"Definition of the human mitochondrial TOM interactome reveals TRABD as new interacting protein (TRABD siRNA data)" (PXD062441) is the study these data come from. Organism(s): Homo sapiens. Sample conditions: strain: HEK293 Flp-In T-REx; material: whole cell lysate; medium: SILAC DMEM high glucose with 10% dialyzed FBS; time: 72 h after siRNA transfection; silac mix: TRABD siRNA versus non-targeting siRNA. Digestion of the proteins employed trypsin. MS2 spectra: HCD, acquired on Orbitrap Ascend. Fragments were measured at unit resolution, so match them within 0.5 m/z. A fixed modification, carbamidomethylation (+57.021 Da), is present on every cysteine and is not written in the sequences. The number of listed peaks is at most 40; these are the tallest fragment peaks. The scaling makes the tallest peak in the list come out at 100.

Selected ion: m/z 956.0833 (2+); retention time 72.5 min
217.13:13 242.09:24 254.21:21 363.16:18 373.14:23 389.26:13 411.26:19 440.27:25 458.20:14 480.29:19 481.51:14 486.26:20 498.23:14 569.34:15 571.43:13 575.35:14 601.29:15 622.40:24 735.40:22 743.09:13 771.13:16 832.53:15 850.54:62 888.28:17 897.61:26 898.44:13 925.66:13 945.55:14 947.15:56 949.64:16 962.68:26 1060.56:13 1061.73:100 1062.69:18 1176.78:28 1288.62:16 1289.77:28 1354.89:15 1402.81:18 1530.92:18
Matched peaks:
254.21 → y2+ +VK(+8.01)
440.27 → y4+ +SV
569.34 → y5+ +E
850.54 → y8+ +PLA
949.64 → y9+ +V
1062.69 → y10+ +L
1176.78 → y11+ +N
1289.77 → y12+ +L
1402.81 → y13+ +I
1530.92 → y15+ +GA
888.28 → y17++ +PF
622.40 → b6+
735.40 → b7+ +L
962.68 → b9+ +NL
1061.73 → b10+ +V
217.13 → b2-NH3+
363.16 → b3-H2O+
945.55 → b9-NH3+
832.53 → b8-NH3+ or y8-H2O+
947.15 → p-H2O++
Possible peptides:
- K(+8.01)PFGAILNLVPLAESVVK(+8.01) (confidence 99%)
Modifications: a heavy SILAC label on K1 and a heavy SILAC label on K18 | Formula: C78[13C]12H151N17[15N]4O23 | Precursor mass error: -2.9 ppm | Explained intensity: 63% | Backbone bonds with an ion: 11 of 17 | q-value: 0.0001 | Source protein: Thymidine kinase, cytosolic (TK1, P04183) | Protein's organism: Homo sapiens | Precursor neutral mass: 1910.152 Da | Order not shown by the fragments: P2-F3, G4-A5, P11-A13, S15-V16, V17-K18